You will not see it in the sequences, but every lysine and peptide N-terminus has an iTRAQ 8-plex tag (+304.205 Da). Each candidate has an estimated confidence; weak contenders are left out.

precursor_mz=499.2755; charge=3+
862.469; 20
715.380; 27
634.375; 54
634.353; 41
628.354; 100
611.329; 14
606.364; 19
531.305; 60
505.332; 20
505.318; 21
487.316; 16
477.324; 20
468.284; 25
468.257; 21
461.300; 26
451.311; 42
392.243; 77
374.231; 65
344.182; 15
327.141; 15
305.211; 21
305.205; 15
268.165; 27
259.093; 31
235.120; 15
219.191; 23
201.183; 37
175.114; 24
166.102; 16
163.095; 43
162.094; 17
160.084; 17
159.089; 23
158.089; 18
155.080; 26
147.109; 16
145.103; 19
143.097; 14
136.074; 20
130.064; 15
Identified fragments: 531.31: y4 | 628.35: y5 +P | 715.38: y6 +S | 862.47: y7 +F | 392.24: b1 +S | 505.33: b2 +L | 634.38: b3 +E | 158.09: y1-NH3 | 611.33: y5-NH3 | 487.32: b2-H2O | 268.17: internal-PGL | 159.09: imm. W | 305.21: tag ion
Interpretation: SLEFSPGLWR (secure, 99%)
Monoisotopic mass: 1494.8138 Da | Error: -6.1 ppm | Explained intensity: 42% | Observed mass: 1494.805 Da | Order taken from the database: G7-R10

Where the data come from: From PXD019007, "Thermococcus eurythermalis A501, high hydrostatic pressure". The sample derives from Thermococcus eurythermalis. Sample conditions: strain: A501; material: cells; medium: Thermococcales rich medium; genome: CP008887-CP008888. The sample was digested using trypsin. Spectra were acquired on TripleTOF 5600.